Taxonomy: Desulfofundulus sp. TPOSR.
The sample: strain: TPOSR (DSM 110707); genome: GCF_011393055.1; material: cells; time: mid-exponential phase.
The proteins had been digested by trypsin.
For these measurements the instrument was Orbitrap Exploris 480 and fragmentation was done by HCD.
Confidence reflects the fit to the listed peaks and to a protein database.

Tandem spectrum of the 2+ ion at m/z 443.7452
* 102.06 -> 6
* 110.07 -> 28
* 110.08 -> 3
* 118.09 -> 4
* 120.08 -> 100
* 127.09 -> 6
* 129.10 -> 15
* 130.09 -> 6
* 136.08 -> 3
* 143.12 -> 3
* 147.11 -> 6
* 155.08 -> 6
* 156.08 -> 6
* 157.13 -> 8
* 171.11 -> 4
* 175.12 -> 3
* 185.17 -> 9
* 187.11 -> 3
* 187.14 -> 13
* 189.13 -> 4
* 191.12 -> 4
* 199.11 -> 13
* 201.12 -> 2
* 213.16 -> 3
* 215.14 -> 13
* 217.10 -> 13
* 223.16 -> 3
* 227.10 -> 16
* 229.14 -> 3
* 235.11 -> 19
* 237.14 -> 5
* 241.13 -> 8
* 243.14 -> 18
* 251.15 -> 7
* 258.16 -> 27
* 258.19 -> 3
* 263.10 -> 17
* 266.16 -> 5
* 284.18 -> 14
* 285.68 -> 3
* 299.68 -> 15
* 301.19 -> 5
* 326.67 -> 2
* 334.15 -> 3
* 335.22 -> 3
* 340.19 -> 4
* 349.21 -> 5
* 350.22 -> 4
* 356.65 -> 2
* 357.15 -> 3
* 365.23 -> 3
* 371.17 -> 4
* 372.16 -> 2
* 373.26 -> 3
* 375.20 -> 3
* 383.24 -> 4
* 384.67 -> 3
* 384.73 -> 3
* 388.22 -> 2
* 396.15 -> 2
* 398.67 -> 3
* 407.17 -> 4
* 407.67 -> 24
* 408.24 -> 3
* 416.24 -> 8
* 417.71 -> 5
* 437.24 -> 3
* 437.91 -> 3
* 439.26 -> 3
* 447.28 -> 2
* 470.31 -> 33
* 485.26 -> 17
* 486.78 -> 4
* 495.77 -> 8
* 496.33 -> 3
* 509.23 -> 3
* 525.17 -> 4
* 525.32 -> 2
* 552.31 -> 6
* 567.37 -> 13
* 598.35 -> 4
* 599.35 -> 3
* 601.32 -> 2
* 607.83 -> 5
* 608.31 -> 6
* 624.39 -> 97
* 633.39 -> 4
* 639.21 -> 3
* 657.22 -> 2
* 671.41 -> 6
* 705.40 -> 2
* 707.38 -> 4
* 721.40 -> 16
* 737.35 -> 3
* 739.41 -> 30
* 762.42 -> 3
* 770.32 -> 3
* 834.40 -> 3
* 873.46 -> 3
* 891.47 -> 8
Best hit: FDGPPRVV (99%)
Chemical formula: C41H63N11O11; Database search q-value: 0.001; Neutral mass: 885.476 Da; Residues whose order the peaks leave open: R6-V7
Fragment annotation:
120.08 imm(F)
624.39 y(6)+
470.31 y(4)+
739.41 y(7)+
235.11 a(2)+
263.10 b(2)+
721.40 y(7)-H2O+
284.18 y(5)++
567.37 y(5)+
155.08 internal-GP
127.09 internal-GP-CO
118.09 y(1)+
373.26 y(3)+
408.24 internal-GPPR
326.67 b(6)-H2O++